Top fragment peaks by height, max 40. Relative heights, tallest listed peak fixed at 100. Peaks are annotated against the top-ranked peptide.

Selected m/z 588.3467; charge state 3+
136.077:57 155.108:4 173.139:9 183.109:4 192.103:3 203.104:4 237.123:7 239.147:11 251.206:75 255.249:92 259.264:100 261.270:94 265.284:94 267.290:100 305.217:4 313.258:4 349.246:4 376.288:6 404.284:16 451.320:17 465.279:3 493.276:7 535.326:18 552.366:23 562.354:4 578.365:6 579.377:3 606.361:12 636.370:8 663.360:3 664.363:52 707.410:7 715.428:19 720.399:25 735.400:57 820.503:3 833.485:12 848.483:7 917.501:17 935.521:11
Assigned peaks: 451.320: y1, 552.366: y2, 715.428: y3, 404.284: b1, 535.326: b2, 664.363: b3, 735.400: b4, 848.483: b5, 935.521: b6, 917.501: b6-H2O, 376.288: a1, 636.370: a3, 707.410: a4, 136.077: Imm-Y
Candidate sequences:
- [TMTpro]-VMEALSLYTK[TMTpro]	very strong, 99%
PTMs: a TMTpro tag on the N-terminus and a TMTpro tag on K10 | Theoretical neutral mass: 1762.0196 Da | Cleavages seen: 9 of 9 | Protein's organism: Cricetulus griseus | Observed mass: 1762.018 Da

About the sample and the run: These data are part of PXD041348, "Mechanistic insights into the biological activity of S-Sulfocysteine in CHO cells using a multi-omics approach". Biological source: Cricetulus griseus. Sample details: run type: fraction series; strain: CHO-K1 GS; material: cells; extract: tryptic peptides, high pH reversed-phase fraction; fraction: fraction 4. Enzymatic digestion was performed using trypsin. Instrument for these spectra: timsTOF Pro.